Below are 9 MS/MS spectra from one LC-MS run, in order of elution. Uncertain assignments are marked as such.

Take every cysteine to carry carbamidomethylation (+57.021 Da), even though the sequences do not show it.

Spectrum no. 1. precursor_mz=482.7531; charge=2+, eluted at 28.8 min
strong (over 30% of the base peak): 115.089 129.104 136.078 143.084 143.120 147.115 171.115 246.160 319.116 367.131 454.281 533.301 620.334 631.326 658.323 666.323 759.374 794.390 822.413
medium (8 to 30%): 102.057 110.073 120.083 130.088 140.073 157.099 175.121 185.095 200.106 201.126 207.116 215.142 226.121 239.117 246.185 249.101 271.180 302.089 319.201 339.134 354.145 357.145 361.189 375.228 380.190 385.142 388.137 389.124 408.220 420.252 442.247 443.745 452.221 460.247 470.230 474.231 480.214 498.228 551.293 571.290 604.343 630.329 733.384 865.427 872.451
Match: VAYGNVN(deam)AR
Reliability: 95%
Bonds covered: 6 of 8 | Protein's organism: Brochothrix thermosphacta
Fragment assignments:
246.16  y_2+
136.08  imm. Y
143.12  a_2+
794.39  y_7+
631.33  y_6+
171.12  b_2+
865.43  y_8+
175.12  y_1+
442.25  y_4-H2O+
361.19  y_3+
Probable second peptide in the scan: AAGVDMTTAK, charge 2, m/z 482.74; its peaks: b_2+ 143.08, y_1+ 147.12, b_3+ 200.11, y_3+ 319.20, y_4+ 420.25, y_5+ 551.29, y_6+ 666.32, y_8+ 822.41

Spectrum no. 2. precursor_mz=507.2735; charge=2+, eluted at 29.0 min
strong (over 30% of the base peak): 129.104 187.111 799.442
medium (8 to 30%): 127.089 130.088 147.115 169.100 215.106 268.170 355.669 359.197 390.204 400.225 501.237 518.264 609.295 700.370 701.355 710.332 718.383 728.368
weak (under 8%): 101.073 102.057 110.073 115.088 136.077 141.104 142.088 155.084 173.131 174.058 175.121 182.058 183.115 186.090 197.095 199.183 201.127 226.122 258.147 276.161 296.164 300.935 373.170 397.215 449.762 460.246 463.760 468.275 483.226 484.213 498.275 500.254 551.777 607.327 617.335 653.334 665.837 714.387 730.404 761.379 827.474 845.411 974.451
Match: DVVT(-h2o)VQNEK
Reliability: 25%
Fragment assignments:
187.11  a_2+
799.44  y_7+
129.10  y_1-H2O+
215.11  b_2+
400.23  y_7++
147.12  y_1+
501.24  y_4-NH3+
518.26  y_4+
390.20  y_3+
130.09  y_1-NH3+
700.37  y_6+
617.34  y_5+
397.22  b_4+
101.07  imm. Q
183.12  internal VT(-h2o)
449.76  y_8++
276.16  y_2+
500.25  y_4-H2O+
258.15  y_2-H2O+
197.10  b_2-H2O+
296.16  b_3-H2O+
102.06  imm. E

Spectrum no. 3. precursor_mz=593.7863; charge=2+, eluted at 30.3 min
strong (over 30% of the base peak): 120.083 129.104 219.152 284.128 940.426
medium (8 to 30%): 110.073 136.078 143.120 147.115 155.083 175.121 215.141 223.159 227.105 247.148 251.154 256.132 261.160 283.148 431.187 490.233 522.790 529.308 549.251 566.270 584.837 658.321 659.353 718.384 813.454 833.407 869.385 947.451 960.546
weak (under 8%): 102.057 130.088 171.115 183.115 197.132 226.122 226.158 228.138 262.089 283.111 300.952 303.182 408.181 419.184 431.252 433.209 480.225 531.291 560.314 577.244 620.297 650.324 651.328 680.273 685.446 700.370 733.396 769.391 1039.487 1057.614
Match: FVAN(-nh3)GGPAGGDGGK
Reliability: 70%
Fragment assignments:
219.15  a_2+
940.43  y_12+
120.08  imm. F
129.10  y_1-H2O+
247.15  b_2+
147.12  y_1+
869.39  y_11+
490.23  y_6+
658.32  y_8+
261.16  y_3+
130.09  y_1-NH3+
433.21  y_5+
226.12  internal GPA
1039.49  y_13+

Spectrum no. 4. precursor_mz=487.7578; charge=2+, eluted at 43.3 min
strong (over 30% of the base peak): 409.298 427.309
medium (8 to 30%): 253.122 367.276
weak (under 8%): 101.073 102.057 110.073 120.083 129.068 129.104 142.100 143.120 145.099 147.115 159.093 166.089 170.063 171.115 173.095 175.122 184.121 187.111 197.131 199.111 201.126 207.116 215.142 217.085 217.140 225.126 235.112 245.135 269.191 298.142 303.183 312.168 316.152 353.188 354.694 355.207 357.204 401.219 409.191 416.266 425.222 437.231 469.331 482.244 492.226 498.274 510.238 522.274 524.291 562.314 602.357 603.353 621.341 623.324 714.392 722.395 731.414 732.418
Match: TPSSHIVSF
Reliability: 85%
Bonds covered: 6 of 8 | Protein's organism: Brochothrix thermosphacta | Termini: one end was not made by the enzyme
Fragment assignments:
253.12  y_2+
166.09  y_1+
120.08  imm. F
510.24  b_5+
623.32  b_6+
171.12  a_2+
110.07  imm. H
437.23  y_8++
492.23  b_5-H2O+
722.40  b_7+
312.17  b_6++
199.11  b_2+
235.11  y_2-H2O+
482.24  a_5+

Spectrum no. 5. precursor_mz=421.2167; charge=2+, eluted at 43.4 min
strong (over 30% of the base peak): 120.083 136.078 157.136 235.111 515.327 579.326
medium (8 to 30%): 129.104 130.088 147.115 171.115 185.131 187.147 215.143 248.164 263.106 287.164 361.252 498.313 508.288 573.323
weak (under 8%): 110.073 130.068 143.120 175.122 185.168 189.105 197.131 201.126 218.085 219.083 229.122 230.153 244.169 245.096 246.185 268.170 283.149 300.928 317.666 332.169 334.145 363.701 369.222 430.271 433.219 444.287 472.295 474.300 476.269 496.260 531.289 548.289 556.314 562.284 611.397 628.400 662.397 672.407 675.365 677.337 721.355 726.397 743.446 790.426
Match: N(deam)FAM(ox)LTK
Reliability: 99%
Bonds covered: 6 of 6 | Protein's organism: Brochothrix thermosphacta
Fragment assignments:
235.11  a_2+
120.08  imm. F
579.33  y_5+
515.33  y_5-CH4SO+
147.12  y_1+
248.16  y_2+
129.10  y_1-H2O+
187.15  internal LT-CO
263.11  b_2+
508.29  y_4+
130.09  y_1-NH3+
361.25  y_3+
215.14  internal LT
726.40  y_6+
219.08  internal AM(ox)
444.29  y_4-CH4SO+
197.13  internal LT-H2O
245.10  b_2-H2O+
433.22  internal AM(ox)LT
332.17  internal AM(ox)L
363.70  y_6++
662.40  y_6-CH4SO+
230.15  y_2-H2O+
334.15  b_3+

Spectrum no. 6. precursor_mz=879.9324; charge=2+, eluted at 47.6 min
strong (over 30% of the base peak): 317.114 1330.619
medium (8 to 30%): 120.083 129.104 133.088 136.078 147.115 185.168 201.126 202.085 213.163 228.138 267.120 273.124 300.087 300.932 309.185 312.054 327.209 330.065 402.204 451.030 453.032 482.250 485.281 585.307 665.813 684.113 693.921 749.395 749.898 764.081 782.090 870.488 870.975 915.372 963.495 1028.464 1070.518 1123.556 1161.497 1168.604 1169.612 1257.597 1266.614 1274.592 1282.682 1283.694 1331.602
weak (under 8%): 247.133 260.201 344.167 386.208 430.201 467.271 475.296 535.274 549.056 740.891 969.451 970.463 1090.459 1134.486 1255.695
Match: VLNSAIANAEHNYDLD
Reliability: 90%
Bonds covered: 6 of 15 | Protein's organism: Brochothrix thermosphacta | Termini: one end was not made by the enzyme
Fragment assignments:
185.17  a_2+
1161.50  y_10+
213.16  b_2+
136.08  imm. Y
1274.59  y_11+
485.28  b_5+
327.21  b_3+
247.13  y_2+
1090.46  y_9+
467.27  b_5-H2O+

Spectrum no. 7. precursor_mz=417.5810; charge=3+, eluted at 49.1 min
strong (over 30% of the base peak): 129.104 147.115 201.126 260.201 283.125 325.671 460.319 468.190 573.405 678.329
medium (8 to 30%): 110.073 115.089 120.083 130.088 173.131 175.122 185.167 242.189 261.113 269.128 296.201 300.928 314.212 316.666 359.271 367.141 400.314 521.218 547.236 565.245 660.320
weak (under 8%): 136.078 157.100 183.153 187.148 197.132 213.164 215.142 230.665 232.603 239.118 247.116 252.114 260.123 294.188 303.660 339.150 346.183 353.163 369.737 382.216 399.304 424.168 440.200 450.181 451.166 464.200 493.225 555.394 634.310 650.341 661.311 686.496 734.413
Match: N(deam)NHTPLITVLK
Reliability: 75%
Close rivals: NN(deam)HTPLITVLK (prob. 25%)
Protein's organism: Brochothrix thermosphacta
Fragment assignments for the first candidate:
460.32  y_4+
260.20  y_2+
678.33  b_6+
573.41  y_5+
468.19  b_4+
147.12  y_1+
201.13  internal TV
129.10  y_1-H2O+
283.13  b_5++
173.13  internal TV-CO
359.27  y_3+
296.20  internal ITV-H2O
130.09  y_1-NH3+
660.32  b_6-H2O+
314.21  internal ITV
242.19  y_2-H2O+
367.14  b_3+
185.17  internal VL-CO
565.25  b_5+
110.07  imm. H
547.24  b_5-H2O+
555.39  y_5-H2O+
451.17  b_4-NH3+
252.11  internal NH
215.14  internal IT
197.13  internal IT-H2O
230.67  y_4++
353.16  internal NHT
213.16  internal VL
187.15  internal IT-CO
686.50  y_6+
450.18  b_4-H2O+
239.12  internal HT
339.15  a_3+

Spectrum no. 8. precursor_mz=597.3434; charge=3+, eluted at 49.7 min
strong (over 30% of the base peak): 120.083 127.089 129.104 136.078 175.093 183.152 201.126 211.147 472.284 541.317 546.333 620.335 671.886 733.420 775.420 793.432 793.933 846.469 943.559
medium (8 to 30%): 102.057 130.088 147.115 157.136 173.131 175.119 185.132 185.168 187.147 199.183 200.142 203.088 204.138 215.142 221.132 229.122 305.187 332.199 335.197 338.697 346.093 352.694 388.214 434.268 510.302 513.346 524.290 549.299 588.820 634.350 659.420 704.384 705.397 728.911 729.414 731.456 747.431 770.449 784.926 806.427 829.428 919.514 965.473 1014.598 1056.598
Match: KAINNYAAPLLADVSTK isolated at M+1
Reliability: 99%
Bonds covered: 11 of 16 | Protein's organism: Brochothrix thermosphacta
Fragment assignments:
136.08  imm. Y
733.42  y_7+
943.56  y_9+
620.34  y_6+
472.28  y_9++
129.10  y_1-H2O+
775.42  b_7+
541.32  b_5+
704.38  b_6+
147.12  y_1+
549.30  y_5+
434.27  y_4+
335.20  y_3+
524.29  b_5-NH3+
747.43  a_7+
1056.60  b_10+
352.69  b_6++
200.14  b_2+
130.09  y_1-NH3+
1014.60  y_10+
510.30  internal PLLAD
829.43  b_8-NH3+
388.21  b_7++

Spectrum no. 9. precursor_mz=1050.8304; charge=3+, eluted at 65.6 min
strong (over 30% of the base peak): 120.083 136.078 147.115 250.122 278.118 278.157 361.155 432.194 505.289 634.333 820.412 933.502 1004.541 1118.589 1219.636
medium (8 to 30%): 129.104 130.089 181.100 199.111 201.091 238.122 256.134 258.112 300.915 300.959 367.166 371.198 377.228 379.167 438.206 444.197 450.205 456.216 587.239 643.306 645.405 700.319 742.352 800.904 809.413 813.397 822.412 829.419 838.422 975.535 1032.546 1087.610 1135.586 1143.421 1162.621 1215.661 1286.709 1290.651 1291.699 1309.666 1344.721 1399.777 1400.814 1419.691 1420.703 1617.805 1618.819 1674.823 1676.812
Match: NYTAYDGDDQFLAGPTEATNALWEQVMK isolated at M+2
Reliability: 99%
Bonds covered: 15 of 27 | Protein's organism: Brochothrix thermosphacta
Fragment assignments:
820.41  y_6+
250.12  a_2+
278.12  b_2+
120.08  imm. F
933.50  y_7+
634.33  y_5+
1219.64  y_10+
278.16  y_2+
1118.59  y_9+
505.29  y_4+
147.12  y_1+
432.19  b_4-H2O+
136.08  imm. Y
1004.54  y_8+
361.16  b_3-H2O+
809.41  y_14++
377.23  y_3+
1674.82  y_15+
130.09  y_1-NH3+
1618.82  y_14+ isotope
238.12  internal GPT-H2O
379.17  b_3+
258.11  internal EQ
199.11  internal PT
1617.81  y_14+
181.10  internal PT-H2O
256.13  internal GPT
450.21  b_4+
829.42  y_15-NH3++
444.20  internal WEQ
129.10  y_1-H2O+
800.90  y_14-NH3++
201.09  internal EA

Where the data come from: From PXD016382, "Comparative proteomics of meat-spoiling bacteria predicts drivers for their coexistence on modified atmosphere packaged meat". The sample: material: bacterial cells; medium: meat simulation medium; time: exponential growth phase. Digestion of the proteins employed trypsin. Spectra were recorded on Q Exactive HF-X using HCD fragmentation.